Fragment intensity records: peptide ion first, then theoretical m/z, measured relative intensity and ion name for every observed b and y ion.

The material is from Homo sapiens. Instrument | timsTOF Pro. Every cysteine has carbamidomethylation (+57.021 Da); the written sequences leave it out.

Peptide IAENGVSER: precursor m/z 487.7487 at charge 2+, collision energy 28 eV
314.171 | 678 (b(3)); 391.194 | 416 (y(3)); 490.262 | 314 (y(4)); 547.283 | 605 (y(5)); 661.326 | 525 (y(6));
790.369 | 999 (y(7)); 861.406 | 408 (y(8))

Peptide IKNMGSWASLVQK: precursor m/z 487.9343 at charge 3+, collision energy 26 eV
275.171 | 565 (y(2)); 356.229 | 999 (b(3)); 374.240 | 894 (y(3)); 487.324 | 545 (y(4)); 574.356 | 874 (y(5));
631.323 | 394 (b(6)); 645.393 | 250 (y(6)); 817.403 | 335 (b(7)); 831.472 | 375 (y(7)); 918.504 | 348 (y(8));
975.472 | 131 (b(9))

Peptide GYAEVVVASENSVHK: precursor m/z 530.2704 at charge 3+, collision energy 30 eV
284.172 | 999 (y(2)); 436.217 | 868 (y(8)²⁺); 470.272 | 262 (y(4)); 485.751 | 876 (y(9)²⁺); 520.240 | 622 (b(5));
535.285 | 426 (y(10)²⁺); 584.315 | 336 (y(5)); 713.358 | 483 (y(6)); 800.390 | 598 (y(7)); 871.427 | 655 (y(8));
970.495 | 287 (y(9)); 1069.564 | 401 (y(10)); 1168.632 | 442 (y(11))

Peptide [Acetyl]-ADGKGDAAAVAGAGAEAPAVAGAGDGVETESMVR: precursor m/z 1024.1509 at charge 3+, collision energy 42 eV
485.235 | 681 (b(11)²⁺); 492.260 | 999 (y(4)); 549.265 | 619 (b(13)²⁺); 577.775 | 699 (b(14)²⁺); 657.284 | 566 (b(7));
713.334 | 566 (b(17)²⁺); 797.379 | 159 (b(19)²⁺); 799.358 | 389 (b(9)); 858.915 | 866 (y(18)²⁺); 898.427 | 380 (b(10));
950.461 | 654 (y(8)); 1122.510 | 469 (y(10)); 1179.531 | 115 (y(11)); 1307.590 | 769 (y(13))

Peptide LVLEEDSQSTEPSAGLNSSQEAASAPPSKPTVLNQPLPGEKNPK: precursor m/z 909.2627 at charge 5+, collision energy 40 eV
213.160 | 734 (b(2)); 385.214 | 615 (y(7)²⁺); 455.286 | 640 (b(4)); 486.303 | 743 (y(4)); 490.282 | 205 (y(9)²⁺);
584.329 | 675 (b(5)); 672.367 | 760 (y(6)); 699.356 | 717 (b(6)); 769.420 | 999 (y(7)); 786.388 | 837 (b(7));
816.459 | 811 (y(15)²⁺); 882.504 | 333 (y(8)); 914.447 | 453 (b(8)); 979.557 | 794 (y(9)); 1001.479 | 325 (b(9));
1021.076 | 845 (y(19)²⁺); 1100.110 | 581 (y(21)²⁺); 1135.629 | 470 (y(22)²⁺); 1221.659 | 495 (y(11)); 1231.569 | 248 (b(11));
1235.669 | 350 (y(24)²⁺)

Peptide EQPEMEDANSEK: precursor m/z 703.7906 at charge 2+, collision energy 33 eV
363.187 | 999 (y(3)); 477.230 | 270 (y(4)); 663.294 | 662 (y(6)); 744.287 | 618 (b(6)); 1149.473 | 584 (y(10))

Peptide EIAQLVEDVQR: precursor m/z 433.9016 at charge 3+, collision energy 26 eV
303.178 | 220 (y(2)); 402.246 | 961 (y(3)); 442.230 | 870 (b(4)); 517.273 | 462 (y(4)); 555.314 | 447 (b(5));
646.315 | 999 (y(5)); 745.384 | 454 (y(6)); 858.468 | 500 (y(7))

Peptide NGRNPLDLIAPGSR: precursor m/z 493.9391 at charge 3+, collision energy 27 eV
319.172 | 207 (y(3)); 328.173 | 217 (b(3)); 384.193 | 330 (b(7)²⁺); 416.225 | 999 (y(4)); 442.216 | 284 (b(4));
487.262 | 189 (y(5)); 539.268 | 126 (b(5)); 600.346 | 168 (y(6)); 609.833 | 49 (b(12)²⁺); 653.349 | 32 (b(13)²⁺);
713.430 | 221 (y(7)); 767.379 | 147 (b(7)); 828.457 | 39 (y(8)); 880.464 | 298 (b(8))

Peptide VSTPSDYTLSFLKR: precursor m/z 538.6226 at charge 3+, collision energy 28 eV
282.187 | 679 (y(4)²⁺); 303.214 | 367 (y(2)); 416.298 | 321 (y(3)); 563.366 | 999 (y(4)); 615.330 | 84 (y(10)²⁺);
650.398 | 321 (y(5)); 663.856 | 446 (y(11)²⁺); 714.380 | 609 (y(12)²⁺); 757.896 | 502 (y(13)²⁺); 763.482 | 939 (y(6));
864.530 | 428 (y(7)); 1027.594 | 516 (y(8)); 1142.620 | 200 (y(9)); 1229.652 | 223 (y(10))

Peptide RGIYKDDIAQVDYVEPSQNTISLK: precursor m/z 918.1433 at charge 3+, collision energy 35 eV
327.214 | 599 (b(3)); 424.717 | 999 (b(7)²⁺); 460.313 | 621 (y(4)); 490.277 | 311 (b(4)); 494.277 | 992 (y(9)²⁺);
558.798 | 725 (y(10)²⁺); 580.807 | 821 (b(10)²⁺); 608.333 | 814 (y(11)²⁺); 618.372 | 496 (b(5)); 630.341 | 562 (b(11)²⁺);
687.854 | 659 (b(12)²⁺); 733.399 | 444 (b(6)); 747.378 | 400 (y(13)²⁺); 769.386 | 488 (b(13)²⁺); 796.912 | 755 (y(14)²⁺);
818.920 | 718 (b(14)²⁺); 848.426 | 178 (b(7)); 883.441 | 725 (b(15)²⁺); 961.510 | 355 (b(8)); 987.547 | 762 (y(9));
1032.547 | 496 (b(9)); 1039.513 | 333 (b(18)²⁺); 1116.589 | 333 (y(10))